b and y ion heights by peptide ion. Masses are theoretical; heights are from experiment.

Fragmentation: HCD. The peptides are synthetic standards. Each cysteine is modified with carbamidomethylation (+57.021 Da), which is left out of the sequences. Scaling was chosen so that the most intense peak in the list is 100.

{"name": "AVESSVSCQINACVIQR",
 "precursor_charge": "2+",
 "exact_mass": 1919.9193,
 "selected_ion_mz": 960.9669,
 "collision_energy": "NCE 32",
 "mzs": [171.1128, 175.1190, 300.1554, 303.1775, 416.2616, 474.2195, 515.3300, 675.3607, 746.3978, 860.4407, 973.5248, 1101.5834, 1261.6140, 1348.6460, 1447.7145, 1534.7465, 1621.7784],
 "intensities": [22, 16, 12, 18, 18, 4, 9, 20, 20, 54, 35, 24, 34, 100, 18, 9, 10],
 "assignment": ["b2", "y1", "b3", "y2", "y3", "b5", "y4", "y5", "y6", "y7", "y8", "y9", "y10", "y11", "y12", "y13", "y14"]}

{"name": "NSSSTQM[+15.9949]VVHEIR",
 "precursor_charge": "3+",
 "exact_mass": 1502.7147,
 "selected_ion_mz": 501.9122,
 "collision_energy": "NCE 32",
 "mzs": [175.1190, 202.0822, 277.6559, 288.2030, 289.1143, 327.1901, 376.7243, 417.2456, 450.2420, 514.2713, 554.3045, 564.7952, 608.3112, 651.8271, 653.3729, 695.3432, 752.4413, 899.4767, 1027.5353],
 "intensities": [21, 44, 16, 47, 2, 8, 6, 30, 19, 24, 100, 38, 50, 48, 70, 13, 42, 25, 9],
 "assignment": ["y1", "b2", "y4^2+", "y2", "b3", "y5^2+", "y6^2+", "y3", "y7^2+", "y8^2+", "y4", "y9^2+", "y10^2+", "y11^2+", "y5", "y12^2+", "y6", "y7", "y8"]}

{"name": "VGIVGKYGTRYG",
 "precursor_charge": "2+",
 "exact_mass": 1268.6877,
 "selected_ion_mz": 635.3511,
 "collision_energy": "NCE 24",
 "mzs": [157.0972, 239.1026, 270.1812, 369.2496, 395.2037, 422.7192, 426.2711, 451.2299, 496.2514, 500.7642, 516.3035, 553.2729, 554.3661, 557.3062, 585.8170, 597.8351, 716.3362, 717.4294, 774.4509, 844.4312, 875.4985, 901.4526, 1000.5211],
 "intensities": [4, 2, 74, 37, 5, 6, 12, 15, 7, 93, 35, 47, 21, 37, 51, 24, 83, 17, 4, 21, 3, 100, 27],
 "assignment": ["b2", "y2", "b3", "b4", "y3", "y7^2+", "b5", "y8^2+", "y4", "y9^2+", "b10^2+", "y5", "b6", "y10^2+", "y11^2+", "b11^2+", "y6", "b7", "b8", "y7", "b9", "y8", "y9"]}

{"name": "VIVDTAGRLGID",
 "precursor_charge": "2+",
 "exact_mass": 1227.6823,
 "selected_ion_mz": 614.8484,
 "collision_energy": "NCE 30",
 "mzs": [134.0448, 213.1598, 247.1288, 312.2282, 401.7245, 417.2344, 427.2551, 491.7876, 508.7722, 528.3028, 573.3355, 599.3399, 630.3569, 656.3614, 701.3940, 802.4418, 812.4625, 917.4687, 925.5466, 982.5680, 1016.5371, 1129.6212],
 "intensities": [2, 86, 3, 8, 3, 2, 5, 2, 2, 2, 2, 1, 26, 1, 25, 34, 6, 61, 2, 11, 100, 4],
 "assignment": ["y1", "b2", "y2", "b3", "y8^2+", "y4", "b4", "b10^2+", "y10^2+", "b5", "y5", "b6", "y6", "b7", "y7", "y8", "b8", "y9", "b9", "b10", "y10", "y11"]}

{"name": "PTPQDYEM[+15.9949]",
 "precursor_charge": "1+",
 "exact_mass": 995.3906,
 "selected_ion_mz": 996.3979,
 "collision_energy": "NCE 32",
 "mzs": [166.0532, 199.1077, 295.0958, 424.2191, 458.1591, 539.2460, 573.1861, 701.2447, 702.3093, 798.2974, 831.3519, 899.3452],
 "intensities": [13, 7, 13, 11, 10, 15, 10, 6, 8, 100, 6, 7],
 "assignment": ["y1", "b2", "y2", "b4", "y3", "b5", "y4", "y5", "b6", "y6", "b7", "y7"]}

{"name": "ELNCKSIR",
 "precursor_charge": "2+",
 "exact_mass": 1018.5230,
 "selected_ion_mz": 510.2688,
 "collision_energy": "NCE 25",
 "mzs": [175.1190, 243.1339, 288.2030, 332.1840, 357.1768, 375.2350, 389.2054, 445.7475, 503.3300, 517.2075, 663.3607, 732.3345, 777.4036, 845.4186],
 "intensities": [26, 21, 10, 11, 8, 46, 100, 62, 37, 6, 39, 2, 76, 6],
 "assignment": ["y1", "b2", "y2", "y5^2+", "b3", "y3", "y6^2+", "y7^2+", "y4", "b4", "y5", "b6", "y6", "b7"]}

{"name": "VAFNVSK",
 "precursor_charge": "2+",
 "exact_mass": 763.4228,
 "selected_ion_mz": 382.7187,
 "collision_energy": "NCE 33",
 "mzs": [147.1128, 171.1128, 234.1448, 333.2133, 432.2242, 447.2562, 594.3246, 665.3617],
 "intensities": [44, 49, 100, 45, 12, 45, 81, 93],
 "assignment": ["y1", "b2", "y2", "y3", "b4", "y4", "y5", "y6"]}

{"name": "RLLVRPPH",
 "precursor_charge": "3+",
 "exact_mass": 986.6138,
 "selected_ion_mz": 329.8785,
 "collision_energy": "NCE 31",
 "mzs": [156.0768, 175.5948, 253.1295, 270.1924, 319.7267, 350.1823, 368.2531, 383.2765, 416.7794, 482.3449, 506.2834, 605.3518, 718.4359, 831.5200],
 "intensities": [100, 6, 22, 20, 86, 28, 78, 37, 48, 28, 7, 14, 8, 4],
 "assignment": ["y1", "y3^2+", "y2", "b2", "b5^2+", "y3", "b6^2+", "b3", "b7^2+", "b4", "y4", "y5", "y6", "y7"]}

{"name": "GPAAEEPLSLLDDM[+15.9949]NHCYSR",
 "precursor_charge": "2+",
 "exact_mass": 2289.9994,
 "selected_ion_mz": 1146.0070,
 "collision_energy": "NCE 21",
 "mzs": [175.1190, 226.1186, 262.1510, 425.2143, 426.1983, 555.2409, 585.2449, 765.3777, 836.3468, 852.4098, 868.8902, 933.4114, 933.9035, 983.3822, 997.9327, 1033.4513, 1068.9698, 1078.5779, 1098.4092, 1117.4962, 1193.6049, 1213.4360, 1308.6318, 1326.5201, 1526.6362, 1736.7731, 1866.7997],
 "intensities": [16, 15, 26, 23, 27, 100, 37, 32, 19, 21, 85, 60, 67, 58, 18, 40, 62, 26, 79, 25, 70, 51, 41, 48, 34, 90, 13],
 "assignment": ["y1", "b3", "y2", "y3", "b5", "b6", "y4", "b8", "y6", "b9", "y14^2+", "y15^2+", "b17^2+", "y7", "y16^2+", "y17^2+", "y18^2+", "b11", "y8", "y19^2+", "b12", "y9", "b13", "y10", "y12", "y14", "b17"]}

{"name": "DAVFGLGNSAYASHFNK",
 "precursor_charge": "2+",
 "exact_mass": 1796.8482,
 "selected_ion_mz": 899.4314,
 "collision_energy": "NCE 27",
 "mzs": [147.1128, 187.0713, 261.1557, 286.1397, 408.2242, 433.2082, 490.2296, 545.2831, 598.2782, 603.3137, 632.3151, 683.3309, 703.3522, 756.8651, 806.3994, 841.9179, 866.4155, 937.4526, 1024.4846, 1138.5276, 1195.5491, 1308.6332, 1365.6545, 1390.6385, 1512.7230],
 "intensities": [5, 26, 13, 65, 16, 9, 24, 14, 6, 11, 25, 28, 18, 85, 21, 6, 23, 18, 34, 28, 100, 19, 70, 6, 43],
 "assignment": ["y1", "b2", "y2", "b3", "y3", "b4", "b5", "y4", "y11^2+", "b6", "y5", "y13^2+", "y6", "y14^2+", "y15^2+", "y16^2+", "y7", "y8", "y9", "y10", "y11", "y12", "y13", "b14", "y14"]}